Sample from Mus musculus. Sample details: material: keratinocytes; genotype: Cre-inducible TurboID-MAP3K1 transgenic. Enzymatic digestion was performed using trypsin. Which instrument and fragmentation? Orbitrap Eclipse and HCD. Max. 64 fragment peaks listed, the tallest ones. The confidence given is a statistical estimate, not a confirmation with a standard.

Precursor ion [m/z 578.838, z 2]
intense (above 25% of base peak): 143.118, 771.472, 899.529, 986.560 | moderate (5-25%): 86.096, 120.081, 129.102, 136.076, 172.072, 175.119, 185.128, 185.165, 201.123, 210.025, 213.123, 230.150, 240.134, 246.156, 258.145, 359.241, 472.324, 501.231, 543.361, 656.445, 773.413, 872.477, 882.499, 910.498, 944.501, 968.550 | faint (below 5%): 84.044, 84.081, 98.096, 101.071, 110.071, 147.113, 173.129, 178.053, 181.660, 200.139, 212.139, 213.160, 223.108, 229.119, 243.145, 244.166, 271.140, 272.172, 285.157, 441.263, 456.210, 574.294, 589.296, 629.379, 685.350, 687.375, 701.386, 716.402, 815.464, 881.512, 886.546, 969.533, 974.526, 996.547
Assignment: (+57.02)-ISQDLALIAR
ID confidence: favoured
Lower-ranked matches: none close
Identified fragments:
immonium Q-NH3: 84.044
immonium L/I: 86.096
immonium Q: 101.071
a1: 143.118
y1: 175.119
int. LA: 185.128
int. DL-CO: 201.123
int. DL: 229.119
a2: 230.150
b2-H2O: 240.134
y2: 246.156
b2: 258.145
y3: 359.241
y8-H2O(2+): 441.263
y4: 472.324
b4: 501.231
y5: 543.361
y6: 656.445
b6: 685.350
y7: 771.472
y8-H2O: 881.512
y8-NH3: 882.499
y8: 899.529
y9-H2O: 968.550
y9-NH3: 969.533
y9: 986.560